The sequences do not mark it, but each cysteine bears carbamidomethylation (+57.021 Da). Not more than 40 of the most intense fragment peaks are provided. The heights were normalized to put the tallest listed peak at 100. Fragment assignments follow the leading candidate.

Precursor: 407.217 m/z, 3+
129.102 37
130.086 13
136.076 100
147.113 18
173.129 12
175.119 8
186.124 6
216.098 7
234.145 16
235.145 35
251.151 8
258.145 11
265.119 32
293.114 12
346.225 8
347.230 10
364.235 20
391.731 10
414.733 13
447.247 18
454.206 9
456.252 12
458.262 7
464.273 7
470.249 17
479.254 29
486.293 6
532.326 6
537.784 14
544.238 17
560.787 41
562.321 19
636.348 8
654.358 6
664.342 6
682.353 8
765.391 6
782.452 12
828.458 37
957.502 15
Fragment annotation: 147.113 [y1 +K], 486.293 [y4 +PLT(+27.99)], 828.458 [y7 +GER], 414.733 [y7^2], 957.502 [y8 +E], 479.254 [y8^2], 560.787 [y9^2 +Y], 129.102 [y1-H2O], 130.086 [y1-NH3], 258.145 [y2-H2O], 470.249 [y8-H2O^2], 235.145 [a2], 265.119 [internal-YE-CO], 293.114 [internal-YE], 136.076 [imm. Y]
Ranked matches: {"VYEGERPLT(+27.99)K": 0.90}
Calculated monoisotopic mass: 1218.6245 Da
Matched intensity: 62%
Bond coverage: 5 of 9
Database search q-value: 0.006
Observed mass: 1218.629 Da
Residues whose order the peaks leave open: G4-R6, P7-T9

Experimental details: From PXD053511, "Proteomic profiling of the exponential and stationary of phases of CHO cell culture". The sample derives from Cricetulus griseus. Conditions of this sample: strain: CHO-K1GS (non-antibody producing); material: cell pellet; medium: CD FortiCHO with 4 mM L-glutamine; treatment: cycloheximide before harvest; dose: 100 µg/ml for 5 min; time: 96 h (exponential phase). The proteins underwent trypsin digestion. The peptide ions were fragmented by HCD; the mass spectrometer was Orbitrap Eclipse.